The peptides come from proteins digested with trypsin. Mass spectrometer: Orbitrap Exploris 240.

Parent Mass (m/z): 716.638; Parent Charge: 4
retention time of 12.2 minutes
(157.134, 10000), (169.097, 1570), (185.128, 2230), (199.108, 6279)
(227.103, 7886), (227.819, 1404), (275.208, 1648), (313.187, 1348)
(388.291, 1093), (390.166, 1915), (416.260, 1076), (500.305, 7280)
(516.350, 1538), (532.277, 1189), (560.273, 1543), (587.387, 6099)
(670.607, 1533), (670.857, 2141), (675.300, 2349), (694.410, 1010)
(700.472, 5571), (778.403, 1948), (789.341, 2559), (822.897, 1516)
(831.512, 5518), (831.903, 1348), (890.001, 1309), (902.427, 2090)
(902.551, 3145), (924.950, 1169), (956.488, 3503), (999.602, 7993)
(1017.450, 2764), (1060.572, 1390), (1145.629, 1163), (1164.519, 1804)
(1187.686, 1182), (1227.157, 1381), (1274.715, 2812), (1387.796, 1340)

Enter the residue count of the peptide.
It has 26 residues.

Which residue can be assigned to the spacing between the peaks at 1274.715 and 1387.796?
A residue mass of 113.084, that of leucine or isoleucine (L/I), matches the observed gap of 113.081.

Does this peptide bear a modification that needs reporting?
No modification to report.

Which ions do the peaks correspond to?
- 275.21: y2
- 388.29: y3
- 516.35: y4
- 587.39: y5
- 700.47: y6
- 831.51: y7
- 416.26: y7++
- 902.55: y8
- 999.60: y9
- 500.31: y9++
- 1187.69: y11
- 1274.72: y12
- 1387.80: y13
- 1060.57: y19++
- 1145.63: y21++
- 1227.16: y22++
- 670.61: y24++++
- 185.13: b2
- 157.13: a2
- 169.10: internal-PA
- 199.11: internal-TP
- 227.10: internal-PE
- 313.19: internal-LAQ
- 390.17: internal-PEY
- 560.27: internal-PEYGL
- 675.30: internal-PEYGLD
- 670.86: y24++++ M+1

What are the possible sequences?
AIPEYGLDNIDFKISSTPAMLAQLKK, 99%